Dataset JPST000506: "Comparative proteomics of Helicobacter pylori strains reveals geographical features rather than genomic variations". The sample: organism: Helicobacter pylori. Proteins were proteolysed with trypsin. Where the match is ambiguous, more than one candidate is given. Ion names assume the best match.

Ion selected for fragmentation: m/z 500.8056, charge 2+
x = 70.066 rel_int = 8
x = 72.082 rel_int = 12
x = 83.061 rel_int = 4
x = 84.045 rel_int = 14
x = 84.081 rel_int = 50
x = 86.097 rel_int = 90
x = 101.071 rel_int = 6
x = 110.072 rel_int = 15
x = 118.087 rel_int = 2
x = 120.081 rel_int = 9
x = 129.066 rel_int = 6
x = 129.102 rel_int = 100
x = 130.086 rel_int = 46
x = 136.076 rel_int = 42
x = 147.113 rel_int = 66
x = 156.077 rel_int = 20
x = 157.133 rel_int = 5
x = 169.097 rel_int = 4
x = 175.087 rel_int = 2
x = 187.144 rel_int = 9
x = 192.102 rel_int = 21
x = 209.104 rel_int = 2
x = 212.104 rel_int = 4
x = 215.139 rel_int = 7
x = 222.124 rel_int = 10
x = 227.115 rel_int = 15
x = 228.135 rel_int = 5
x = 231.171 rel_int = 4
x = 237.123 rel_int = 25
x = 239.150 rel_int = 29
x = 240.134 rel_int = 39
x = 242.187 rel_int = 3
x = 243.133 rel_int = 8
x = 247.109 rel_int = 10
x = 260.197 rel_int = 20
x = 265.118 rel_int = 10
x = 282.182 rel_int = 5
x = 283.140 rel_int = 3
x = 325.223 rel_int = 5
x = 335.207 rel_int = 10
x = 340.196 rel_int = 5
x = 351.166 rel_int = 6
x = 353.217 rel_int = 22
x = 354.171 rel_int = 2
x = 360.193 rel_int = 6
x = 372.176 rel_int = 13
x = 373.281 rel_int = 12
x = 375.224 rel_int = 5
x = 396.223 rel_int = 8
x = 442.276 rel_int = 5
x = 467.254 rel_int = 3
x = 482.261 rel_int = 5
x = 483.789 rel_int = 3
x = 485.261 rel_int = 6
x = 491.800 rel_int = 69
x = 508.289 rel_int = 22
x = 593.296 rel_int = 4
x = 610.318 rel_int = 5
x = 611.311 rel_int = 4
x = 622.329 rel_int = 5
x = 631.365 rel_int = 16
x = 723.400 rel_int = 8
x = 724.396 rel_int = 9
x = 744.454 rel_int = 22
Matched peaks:
- 147.11: y1
- 260.20: y2
- 373.28: y3
- 631.37: y5
- 744.45: y6
- 129.10: y1-H2O
- 130.09: y1-NH3
- 242.19: y2-H2O
- 239.15: b2-H2O
- 240.13: b2-NH3
- 353.22: b3-NH3
- 482.26: b4-NH3
- 610.32: b5-H2O
- 723.40: b6-H2O
- 101.07: a1
- 491.80: prec-H2O++
- 215.14: int. LE-CO
- 243.13: int. LE
- 372.18: int. LEE
- 485.26: int. LEEL
- 84.05: Imm-E-H2O
- 84.08: Imm-K-NH3
- 86.10: Imm-L/I
First choice: QKLEELLK
Confidence in the match: firm
Modifications: none; Molecular formula: C45H81N11O14; Calculated monoisotopic mass: 999.5964 Da; Precursor mass error: +0.2 ppm; Share of listed intensity explained: 65%; Cleavages seen: 5 of 7; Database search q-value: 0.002; Measured neutral mass: 999.597 Da; Order taken from the database: Q1-K2